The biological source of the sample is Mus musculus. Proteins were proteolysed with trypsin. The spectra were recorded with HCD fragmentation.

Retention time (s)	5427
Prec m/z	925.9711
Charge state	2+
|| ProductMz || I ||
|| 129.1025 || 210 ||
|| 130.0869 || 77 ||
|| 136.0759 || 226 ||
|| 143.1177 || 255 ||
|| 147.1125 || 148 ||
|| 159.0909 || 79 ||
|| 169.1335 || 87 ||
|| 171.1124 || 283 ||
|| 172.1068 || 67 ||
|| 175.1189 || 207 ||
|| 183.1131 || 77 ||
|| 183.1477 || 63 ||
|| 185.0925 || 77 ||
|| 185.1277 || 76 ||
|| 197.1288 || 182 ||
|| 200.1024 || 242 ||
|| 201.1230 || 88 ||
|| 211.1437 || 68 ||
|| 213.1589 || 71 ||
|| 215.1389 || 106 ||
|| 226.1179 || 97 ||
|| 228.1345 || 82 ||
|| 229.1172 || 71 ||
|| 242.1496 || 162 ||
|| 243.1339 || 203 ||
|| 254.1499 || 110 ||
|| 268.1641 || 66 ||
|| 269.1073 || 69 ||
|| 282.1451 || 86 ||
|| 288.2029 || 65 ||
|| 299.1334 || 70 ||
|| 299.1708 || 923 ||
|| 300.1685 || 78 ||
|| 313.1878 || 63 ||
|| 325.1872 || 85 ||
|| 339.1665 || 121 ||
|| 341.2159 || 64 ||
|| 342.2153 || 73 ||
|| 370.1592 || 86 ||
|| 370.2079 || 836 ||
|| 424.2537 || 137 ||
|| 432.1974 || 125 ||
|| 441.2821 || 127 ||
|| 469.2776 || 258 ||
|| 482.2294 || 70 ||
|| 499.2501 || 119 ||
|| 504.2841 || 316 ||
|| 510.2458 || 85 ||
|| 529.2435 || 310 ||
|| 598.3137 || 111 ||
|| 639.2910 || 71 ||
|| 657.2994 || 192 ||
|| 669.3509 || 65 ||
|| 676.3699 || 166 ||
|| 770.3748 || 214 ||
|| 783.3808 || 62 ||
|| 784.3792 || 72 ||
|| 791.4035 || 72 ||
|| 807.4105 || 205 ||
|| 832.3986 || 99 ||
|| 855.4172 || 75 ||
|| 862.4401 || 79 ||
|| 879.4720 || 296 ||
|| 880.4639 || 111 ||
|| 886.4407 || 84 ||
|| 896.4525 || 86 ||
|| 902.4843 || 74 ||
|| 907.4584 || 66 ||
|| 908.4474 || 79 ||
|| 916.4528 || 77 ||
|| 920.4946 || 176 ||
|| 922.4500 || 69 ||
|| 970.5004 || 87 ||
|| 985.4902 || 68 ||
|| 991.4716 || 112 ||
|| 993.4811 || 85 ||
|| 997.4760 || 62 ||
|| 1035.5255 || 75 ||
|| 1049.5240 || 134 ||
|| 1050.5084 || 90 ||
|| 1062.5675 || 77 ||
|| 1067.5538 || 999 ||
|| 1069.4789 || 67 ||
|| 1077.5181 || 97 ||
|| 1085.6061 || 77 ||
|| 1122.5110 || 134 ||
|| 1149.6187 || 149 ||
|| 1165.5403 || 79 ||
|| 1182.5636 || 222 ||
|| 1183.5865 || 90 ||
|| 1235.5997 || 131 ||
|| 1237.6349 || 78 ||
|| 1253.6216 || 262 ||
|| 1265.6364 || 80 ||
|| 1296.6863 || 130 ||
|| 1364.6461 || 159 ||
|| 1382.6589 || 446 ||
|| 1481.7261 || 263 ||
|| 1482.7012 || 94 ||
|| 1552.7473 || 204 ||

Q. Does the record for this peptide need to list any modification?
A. No, none.

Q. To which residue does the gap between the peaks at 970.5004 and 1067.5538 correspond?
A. A gap of 97.0534 fits proline (P), residue mass 97.0528.

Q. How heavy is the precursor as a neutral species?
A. 1849.928 Da, where the mass equals 2 times (m/z − 1.00728).

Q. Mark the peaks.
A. 529.2435 = y4 | 657.2994 = y5 | 770.3748 = y6 | 970.5004 = y8 | 1067.5538 = y9 | 1182.5636 = y10 | 1253.6216 = y11 | 1382.6589 = y12 | 1481.7261 = y13 | 1552.7473 = y14 | 171.1124 = b2 | 299.1708 = b3 | 370.2079 = b4 | 469.2776 = b5 | 598.3137 = b6 | 669.3509 = b7 | 784.3792 = b8 | 243.1339 = y2-H2O | 639.2910 = y5-H2O | 1165.5403 = y10-NH3 | 1235.5997 = y11-H2O | 1364.6461 = y12-H2O | 832.3986 = y15-NH3++ | 282.1451 = b3-NH3 | 143.1177 = a2 | 342.2153 = a4 | 441.2821 = a5 | 172.1068 = int QA-CO | 183.1131 = int SL-H2O | 185.0925 = int PS | 200.1024 = int QA | 201.1230 = int SL | 229.1172 = int VE | 242.1496 = int LQ | 269.1073 = int HM | 313.1878 = int LQA | 510.2458 = int LQHM

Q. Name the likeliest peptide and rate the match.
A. GLQAVEADPSLLQHMLE
How sure: high

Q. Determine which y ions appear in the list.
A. y4, y5, y6, y8, y9, y10, y11, y12, y13 and y14.

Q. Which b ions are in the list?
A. b2, b3, b4, b5, b6, b7 and b8.